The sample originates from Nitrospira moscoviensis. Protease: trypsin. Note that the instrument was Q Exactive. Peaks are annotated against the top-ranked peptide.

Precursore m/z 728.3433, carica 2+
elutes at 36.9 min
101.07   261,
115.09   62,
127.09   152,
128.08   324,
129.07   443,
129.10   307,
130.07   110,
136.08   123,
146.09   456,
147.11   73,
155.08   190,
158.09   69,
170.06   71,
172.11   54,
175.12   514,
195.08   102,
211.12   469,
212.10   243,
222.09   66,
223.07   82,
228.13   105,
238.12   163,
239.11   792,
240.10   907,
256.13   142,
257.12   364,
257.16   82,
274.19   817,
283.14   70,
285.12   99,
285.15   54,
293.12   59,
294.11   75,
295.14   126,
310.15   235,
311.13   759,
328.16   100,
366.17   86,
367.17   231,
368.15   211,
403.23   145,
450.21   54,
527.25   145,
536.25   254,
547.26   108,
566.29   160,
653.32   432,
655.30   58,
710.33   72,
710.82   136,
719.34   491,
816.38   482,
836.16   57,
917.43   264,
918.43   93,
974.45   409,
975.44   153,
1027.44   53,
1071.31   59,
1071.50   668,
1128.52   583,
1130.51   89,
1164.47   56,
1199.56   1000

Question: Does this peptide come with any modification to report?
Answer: No.

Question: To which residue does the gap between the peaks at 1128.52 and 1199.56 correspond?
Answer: The gap is 71.04, which matches alanine (A), residue mass 71.04.

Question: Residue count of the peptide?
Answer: The peptide is 13 residues long.

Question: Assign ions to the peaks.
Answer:
y1	175.12
y2	274.19
y3	403.23
y4	566.29
y5	653.32
y6	816.38
y7	917.43
y8	974.45
y9	1071.50
y9^2	536.25
y10	1128.52
y11	1199.56
b2	257.12
b3	328.16
y1-NH3	158.09
y2-NH3	257.16
y7-H2O^2	450.21
y9-H2O^2	527.25
y12-H2O^2	655.30
b2-H2O	239.11
b2-NH3	240.10
b3-H2O	310.15
b3-NH3	311.13
b4-H2O	367.17
b4-NH3	368.15
a1	101.07
p-H2O^2	719.34
int(GP-CO)	127.09
int(AG)	129.07
int(GP)	155.08
int(GPG)	212.10
int(PGT-H2O)	238.12
int(PGT)	256.13
int(AGPG)	283.14
immonium Y	136.08

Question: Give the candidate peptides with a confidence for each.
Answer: QQAGPGTYSYEVR
Estimated confidence: 99%
Next best: n/a

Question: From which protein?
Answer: Uncharacterized protein (NITMOv2_0482, A0A0K2G7J4), residues 127 to 139.

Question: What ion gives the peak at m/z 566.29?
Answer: That's y4 at m/z 566.29, in other words the last 4 residues (YEVR), charge 1+.

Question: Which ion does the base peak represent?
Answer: The peak at m/z 1199.56 belongs to y11, i.e. the last 11 residues (AGPGTYSYEVR), charge 1+.